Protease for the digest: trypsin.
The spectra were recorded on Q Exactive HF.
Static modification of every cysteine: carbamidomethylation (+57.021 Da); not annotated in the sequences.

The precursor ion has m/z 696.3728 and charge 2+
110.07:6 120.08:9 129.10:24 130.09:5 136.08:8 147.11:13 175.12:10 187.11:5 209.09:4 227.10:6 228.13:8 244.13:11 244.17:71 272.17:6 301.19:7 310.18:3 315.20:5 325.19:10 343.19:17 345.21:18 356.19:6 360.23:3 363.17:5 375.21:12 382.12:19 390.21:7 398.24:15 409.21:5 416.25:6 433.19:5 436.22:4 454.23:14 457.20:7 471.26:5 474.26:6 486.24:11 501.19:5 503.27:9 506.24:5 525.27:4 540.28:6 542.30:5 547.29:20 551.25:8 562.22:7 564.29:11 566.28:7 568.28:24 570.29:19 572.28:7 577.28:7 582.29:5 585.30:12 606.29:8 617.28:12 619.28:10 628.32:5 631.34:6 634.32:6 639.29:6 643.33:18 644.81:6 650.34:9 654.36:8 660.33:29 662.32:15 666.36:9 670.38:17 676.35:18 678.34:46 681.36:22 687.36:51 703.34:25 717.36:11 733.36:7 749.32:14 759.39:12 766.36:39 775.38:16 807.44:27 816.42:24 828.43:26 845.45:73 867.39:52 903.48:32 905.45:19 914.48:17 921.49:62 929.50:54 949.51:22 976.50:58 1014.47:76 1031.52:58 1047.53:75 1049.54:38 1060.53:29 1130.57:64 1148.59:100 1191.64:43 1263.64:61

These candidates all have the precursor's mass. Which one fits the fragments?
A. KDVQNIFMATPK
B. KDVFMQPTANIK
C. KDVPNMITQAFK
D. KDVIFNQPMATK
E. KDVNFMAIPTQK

It's A: KDVQNIFMATPK. How many b and y ions does each candidate match? 18 for A, 7 for B, 7 for C, 9 for D and 7 for E.

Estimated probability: 0.99
Annotated peaks:
  120.08 imm(F)
  129.10 y1-H2O
  130.09 y1-NH3
  147.11 y1
  227.10 b2-NH3
  228.13 internal VQ
  244.13 b2
  244.17 y2
  315.20 a3
  325.19 b3-H2O
  343.19 b3
  345.21 y3
  356.19 internal QNI
  375.21 internal NIF
  398.24 y4-H2O
  416.25 y4
  454.23 b4-NH3
  457.20 internal DVQN
  471.26 b4
  506.24 internal NIFM
  525.27 y9++
  547.29 y5
  566.28 b10-NH3++
  568.28 b5-NH3
  585.30 b5
  676.35 y6-H2O
  681.36 b6-NH3
  687.36 precursor-H2O++
  807.44 y7
  828.43 b7-NH3
  845.45 b7
  903.48 y8-H2O
  921.49 y8
  976.50 b8
  1031.52 y9-H2O
  1047.53 b9
  1049.54 y9
  1130.57 b10-H2O
  1148.59 b10
  1263.64 y11